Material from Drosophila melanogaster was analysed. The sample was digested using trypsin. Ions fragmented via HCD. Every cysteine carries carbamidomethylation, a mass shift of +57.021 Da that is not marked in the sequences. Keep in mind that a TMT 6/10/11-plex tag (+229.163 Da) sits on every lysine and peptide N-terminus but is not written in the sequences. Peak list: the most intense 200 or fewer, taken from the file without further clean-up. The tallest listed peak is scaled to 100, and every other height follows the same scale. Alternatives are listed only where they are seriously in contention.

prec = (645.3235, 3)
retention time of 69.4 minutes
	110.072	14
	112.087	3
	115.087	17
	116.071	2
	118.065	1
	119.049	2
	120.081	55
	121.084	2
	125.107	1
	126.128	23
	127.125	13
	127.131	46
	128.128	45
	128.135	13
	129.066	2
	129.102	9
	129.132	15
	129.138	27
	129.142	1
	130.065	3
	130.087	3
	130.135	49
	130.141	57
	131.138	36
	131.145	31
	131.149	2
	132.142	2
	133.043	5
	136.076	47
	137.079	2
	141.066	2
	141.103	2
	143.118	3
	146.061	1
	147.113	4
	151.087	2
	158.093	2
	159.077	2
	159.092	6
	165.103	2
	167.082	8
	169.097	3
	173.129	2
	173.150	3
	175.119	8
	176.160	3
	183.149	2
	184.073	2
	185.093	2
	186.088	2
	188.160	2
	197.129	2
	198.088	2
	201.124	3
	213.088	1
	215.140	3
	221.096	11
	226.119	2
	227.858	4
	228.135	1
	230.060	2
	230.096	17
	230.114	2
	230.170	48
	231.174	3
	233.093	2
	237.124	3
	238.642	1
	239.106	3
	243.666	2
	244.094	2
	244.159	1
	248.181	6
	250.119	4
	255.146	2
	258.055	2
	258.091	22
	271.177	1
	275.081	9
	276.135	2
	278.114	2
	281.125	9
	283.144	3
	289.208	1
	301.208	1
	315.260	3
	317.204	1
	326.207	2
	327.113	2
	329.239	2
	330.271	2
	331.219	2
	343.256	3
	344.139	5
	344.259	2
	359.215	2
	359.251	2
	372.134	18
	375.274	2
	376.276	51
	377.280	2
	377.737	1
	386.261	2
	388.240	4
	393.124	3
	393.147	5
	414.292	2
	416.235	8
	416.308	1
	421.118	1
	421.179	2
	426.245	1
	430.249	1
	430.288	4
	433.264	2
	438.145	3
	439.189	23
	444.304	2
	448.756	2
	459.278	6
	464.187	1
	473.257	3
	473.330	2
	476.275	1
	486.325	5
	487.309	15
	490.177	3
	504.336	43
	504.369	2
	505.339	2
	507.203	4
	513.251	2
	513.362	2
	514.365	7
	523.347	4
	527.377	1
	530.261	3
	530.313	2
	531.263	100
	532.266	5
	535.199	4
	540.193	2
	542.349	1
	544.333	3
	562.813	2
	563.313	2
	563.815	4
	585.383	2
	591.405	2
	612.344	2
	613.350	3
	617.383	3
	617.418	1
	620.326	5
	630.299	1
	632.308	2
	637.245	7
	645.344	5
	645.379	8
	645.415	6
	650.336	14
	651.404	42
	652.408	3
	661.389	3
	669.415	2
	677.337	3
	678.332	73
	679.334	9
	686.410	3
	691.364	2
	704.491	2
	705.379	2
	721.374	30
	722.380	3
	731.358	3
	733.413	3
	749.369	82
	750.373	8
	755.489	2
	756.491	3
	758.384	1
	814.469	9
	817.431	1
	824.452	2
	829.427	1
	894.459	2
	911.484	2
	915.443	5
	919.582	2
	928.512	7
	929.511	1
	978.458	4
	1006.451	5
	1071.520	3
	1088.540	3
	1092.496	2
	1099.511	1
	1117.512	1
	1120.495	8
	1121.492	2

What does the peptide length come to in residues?
The peptide is 12 residues long.

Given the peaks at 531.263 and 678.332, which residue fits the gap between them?
Between the peaks lies a gap of 147.069, matching phenylalanine (F), for which the residue mass is 147.068.

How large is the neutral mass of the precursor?
The expression (m/z − 1.00728) × 3 evaluates to 1932.949 Da.

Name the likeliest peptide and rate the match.
GEDFAPCNYFQK (99%)

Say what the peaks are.
mz,ion
120.08,imm(F)
121.08,imm(F) isotope
126.13,reporter
127.13,reporter
127.13,reporter
128.13,reporter
128.14,reporter
129.13,reporter
129.14,reporter
129.14,reporter
130.14,reporter
130.14,reporter
131.14,reporter
131.15,reporter
131.15,reporter
132.14,reporter isotope
133.04,imm(C(cam))
136.08,imm(Y)
137.08,imm(Y) isotope
141.10,int(AP-CO)
169.10,int(AP)
230.10,int(PC-CO)
230.17,cleaved tag
231.17,cleaved tag isotope
244.16,y2-NH3²⁺
250.12,int(NY-CO)
258.09,int(PC)
275.08,int(CN)
276.14,int(FQ)
278.11,int(NY)
326.21,y3²⁺
359.25,y1-NH3
372.13,int(PCN)
376.28,y1
377.28,y1 isotope
388.24,a2
416.24,b2
438.15,int(CNY)
486.33,y2-H2O
487.31,y2-NH3
504.34,y2
505.34,y2 isotope
513.25,b3-H2O
531.26,b3
532.27,b3 isotope
535.20,int(PCNY)
650.34,a4
651.40,y3
652.41,y3 isotope
678.33,b4
679.33,b4 isotope
721.37,a5
722.38,a5 isotope
731.36,b5-H2O
749.37,b5
750.37,b5 isotope
814.47,y4
911.48,y5-NH3
928.51,y5
929.51,y5 isotope
978.46,a7
1006.45,b7
1071.52,y6-NH3
1088.54,y6
1092.50,a8
1120.50,b8
1121.49,b8 isotope